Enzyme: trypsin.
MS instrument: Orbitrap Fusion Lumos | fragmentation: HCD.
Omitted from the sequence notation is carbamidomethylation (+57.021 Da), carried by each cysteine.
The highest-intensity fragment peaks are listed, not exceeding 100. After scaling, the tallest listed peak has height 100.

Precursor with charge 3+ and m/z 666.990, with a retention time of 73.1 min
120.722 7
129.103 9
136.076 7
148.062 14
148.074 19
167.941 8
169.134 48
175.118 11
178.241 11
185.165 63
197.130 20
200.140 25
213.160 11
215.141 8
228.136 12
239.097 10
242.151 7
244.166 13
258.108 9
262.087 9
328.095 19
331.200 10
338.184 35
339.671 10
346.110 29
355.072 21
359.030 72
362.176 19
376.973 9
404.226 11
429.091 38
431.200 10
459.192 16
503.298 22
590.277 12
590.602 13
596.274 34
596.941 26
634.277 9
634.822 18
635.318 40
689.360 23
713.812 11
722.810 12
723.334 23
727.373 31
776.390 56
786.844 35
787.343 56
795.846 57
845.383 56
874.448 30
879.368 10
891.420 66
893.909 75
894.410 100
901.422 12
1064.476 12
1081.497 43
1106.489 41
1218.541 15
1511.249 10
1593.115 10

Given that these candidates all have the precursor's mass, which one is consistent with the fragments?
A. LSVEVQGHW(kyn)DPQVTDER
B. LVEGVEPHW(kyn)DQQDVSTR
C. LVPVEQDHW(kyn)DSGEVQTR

Candidate C. Matched b and y ion counts: 1 for A, 3 for B and 12 for C.

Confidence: very likely
Peak identities:
- 894.410: y15++ iso1
- 893.909: y15++
- 891.420: y8
- 185.165: a2
- 795.846: y13++
- 787.343: y13-NH3++
- 845.383: y14++
- 776.390: y7
- 1081.497: y9
- 786.844: y13-H2O++
- 596.274: y15+++
- 689.360: y6
- 503.298: y4
- 1218.541: y10
- 722.810: y12-NH3++
- 1064.476: y9-NH3
- 175.118: y1
- 404.226: y3
- 213.160: b2